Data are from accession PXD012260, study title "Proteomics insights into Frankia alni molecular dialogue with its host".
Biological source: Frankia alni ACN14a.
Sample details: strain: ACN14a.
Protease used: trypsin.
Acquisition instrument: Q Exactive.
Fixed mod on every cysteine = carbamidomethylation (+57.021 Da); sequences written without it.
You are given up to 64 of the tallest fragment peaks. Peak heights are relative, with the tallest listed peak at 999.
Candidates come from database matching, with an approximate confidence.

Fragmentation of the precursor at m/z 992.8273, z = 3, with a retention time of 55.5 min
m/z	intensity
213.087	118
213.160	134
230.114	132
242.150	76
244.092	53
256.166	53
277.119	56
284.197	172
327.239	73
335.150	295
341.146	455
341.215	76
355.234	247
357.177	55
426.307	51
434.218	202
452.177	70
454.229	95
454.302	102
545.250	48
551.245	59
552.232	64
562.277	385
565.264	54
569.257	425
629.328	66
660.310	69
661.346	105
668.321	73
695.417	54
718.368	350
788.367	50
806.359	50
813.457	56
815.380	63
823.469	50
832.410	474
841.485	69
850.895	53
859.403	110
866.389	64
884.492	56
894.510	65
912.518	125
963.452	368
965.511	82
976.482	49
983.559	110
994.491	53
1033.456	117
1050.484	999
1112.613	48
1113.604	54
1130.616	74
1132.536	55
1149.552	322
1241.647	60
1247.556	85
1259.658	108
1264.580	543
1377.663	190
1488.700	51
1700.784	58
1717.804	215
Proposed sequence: VLAAVGTTQAAFEPDQLDVSMNGVQVCR
Confidence: very high, 99%
Mods: only the fixed ones; Theoretical neutral mass: 2975.4481 Da; Matched intensity: 89%; Bonds covered: 21 of 27; Protein match: Arginine biosynthesis bifunctional protein ArgJ (argJ, Q0RFA7); Residues: 308-335; Protein's organism: Frankia alni; Precursor neutral mass: 2975.460 Da
Annotated peaks:
213.087	118	int. PD
213.160	134	b2
230.114	132	int. TQ
242.150	76	int. QL
244.092	53	int. DQ
256.166	53	int. LAA
277.119	56	int. FE
284.197	172	b3
327.239	73	a4
335.150	295	y2
341.146	455	int. PDQ
341.215	76	n/a
355.234	247	b4
357.177	55	int. DQL
426.307	51	a5
434.218	202	y3
452.177	70	n/a
454.229	95	int. PDQL
454.302	102	b5
545.250	48	y4-NH3
551.245	59	n/a
552.232	64	n/a
562.277	385	y4
565.264	54	n/a
569.257	425	int. PDQLD
629.328	66	n/a
660.310	69	n/a
661.346	105	y5
668.321	73	int. PDQLDV
695.417	54	n/a
718.368	350	y6
788.367	50	n/a
806.359	50	n/a
813.457	56	n/a
815.380	63	y7-NH3
823.469	50	b9-H2O
832.410	474	y7
841.485	69	b9
850.895	53	y15-NH3²⁺
859.403	110	y15²⁺
866.389	64	n/a
884.492	56	n/a
894.510	65	b10-H2O
912.518	125	b10
963.452	368	y8
965.511	82	n/a
976.482	49	n/a
983.559	110	b11
994.491	53	n/a
1033.456	117	y9-NH3
1050.484	999	y9
1112.613	48	b12-H2O
1113.604	54	b12-NH3
1130.616	74	b12
1132.536	55	y20²⁺
1149.552	322	y10
1241.647	60	b13-H2O
1247.556	85	y11-NH3
1259.658	108	b13
1264.580	543	y11
1377.663	190	y12
1488.700	51	y13-NH3
1700.784	58	y15-NH3
1717.804	215	y15